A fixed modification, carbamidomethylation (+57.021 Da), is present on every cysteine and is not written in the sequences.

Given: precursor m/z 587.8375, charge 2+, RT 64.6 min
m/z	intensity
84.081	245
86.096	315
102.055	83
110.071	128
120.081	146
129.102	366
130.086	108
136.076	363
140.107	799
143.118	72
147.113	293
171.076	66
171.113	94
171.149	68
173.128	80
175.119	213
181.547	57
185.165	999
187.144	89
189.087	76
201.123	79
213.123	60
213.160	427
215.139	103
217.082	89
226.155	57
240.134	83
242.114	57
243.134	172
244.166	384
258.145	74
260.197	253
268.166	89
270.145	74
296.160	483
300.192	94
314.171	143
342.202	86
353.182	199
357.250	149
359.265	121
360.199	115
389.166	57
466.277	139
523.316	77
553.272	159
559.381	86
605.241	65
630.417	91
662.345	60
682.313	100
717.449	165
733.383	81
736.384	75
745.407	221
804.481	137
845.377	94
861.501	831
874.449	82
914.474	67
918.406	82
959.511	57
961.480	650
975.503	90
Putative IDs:
  EK(+56.03)GSSASLVLK	90%
Modifications: propionylation on K2; Calculated mass: 1173.6605 Da; Precursor mass error: -0.0 ppm; Matched intensity: 36%; Bond coverage: 9 of 10; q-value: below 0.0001; From protein: Solute carrier family 25 member 3 (SLC25A3, Q00325); Measured neutral mass: 1173.660 Da
Peaks accounted for: {"Imm-K-17": 84.081, "Imm-L/I": 86.096, "a1": 102.055, "y1-18": 129.102, "y1-17": 130.086, "y1": 147.113, "y2": 260.197, "b2-18": 296.160, "int(SLV)": 300.192, "b2": 314.171, "b3-18": 353.182, "y3": 359.265, "y10(2+)": 523.316, "y5": 559.381, "y6": 630.417, "y7": 717.449, "y8": 804.481, "y9": 861.501}

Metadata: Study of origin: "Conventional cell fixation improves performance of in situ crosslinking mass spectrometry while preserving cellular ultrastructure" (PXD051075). The study's record names Escherichia coli and Homo sapiens. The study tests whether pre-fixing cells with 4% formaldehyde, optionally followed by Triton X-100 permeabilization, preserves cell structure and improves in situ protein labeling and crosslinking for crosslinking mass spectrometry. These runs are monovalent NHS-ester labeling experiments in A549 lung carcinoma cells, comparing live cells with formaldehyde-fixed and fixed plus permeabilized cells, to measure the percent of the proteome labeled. Recorded for this sample: strain: A549; material: cells; treatment: 4% formaldehyde fixation; dose: 1 mM labeling reagent; time: 30 min labeling; medium: Ham's F-12K with 10% FBS. Peptides were produced with trypsin as the protease. Spectra were recorded on Orbitrap Eclipse using HCD fragmentation.